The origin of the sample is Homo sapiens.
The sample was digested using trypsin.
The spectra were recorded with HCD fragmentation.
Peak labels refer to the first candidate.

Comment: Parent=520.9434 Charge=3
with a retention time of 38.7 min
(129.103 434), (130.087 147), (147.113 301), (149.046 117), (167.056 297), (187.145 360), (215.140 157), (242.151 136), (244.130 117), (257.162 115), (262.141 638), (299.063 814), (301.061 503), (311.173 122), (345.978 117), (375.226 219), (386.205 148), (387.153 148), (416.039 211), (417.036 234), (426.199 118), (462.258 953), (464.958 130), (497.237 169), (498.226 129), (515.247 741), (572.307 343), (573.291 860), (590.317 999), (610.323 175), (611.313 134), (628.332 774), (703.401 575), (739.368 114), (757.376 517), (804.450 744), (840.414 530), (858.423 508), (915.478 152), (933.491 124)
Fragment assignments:
y(1): 147.113
y(2): 262.141
y(3): 375.226
y(4): 462.258
y(5): 590.317
y(6): 703.401
y(7): 804.450
y(8): 933.491
b(2): 257.162
b(3): 386.205
b(4): 515.247
b(5): 628.332
b(6): 757.376
b(7): 858.423
y(1)-18: 129.103
y(1)-17: 130.087
y(2)-18: 244.130
y(5)-18: 572.307
y(5)-17: 573.291
y(8)-18: 915.478
b(4)-18: 497.237
b(4)-17: 498.226
b(5)-18: 610.323
b(6)-18: 739.368
b(7)-18: 840.414
internal-TL-28: 187.145
internal-TL: 215.140
internal-LQ: 242.151
internal-QEE: 387.153
Proposed peptide: KQEELETLQSIN(+0.98)K - 0.99
Share of listed intensity explained: 80%
Backbone bonds with an ion: 11 of 12
Protein: Calcium-binding and coiled-coil domain-containing protein 2 (CALCOCO2, Q13137)
Position in protein: 180-192
Organism: Homo sapiens
Order not shown by the fragments: K1-Q2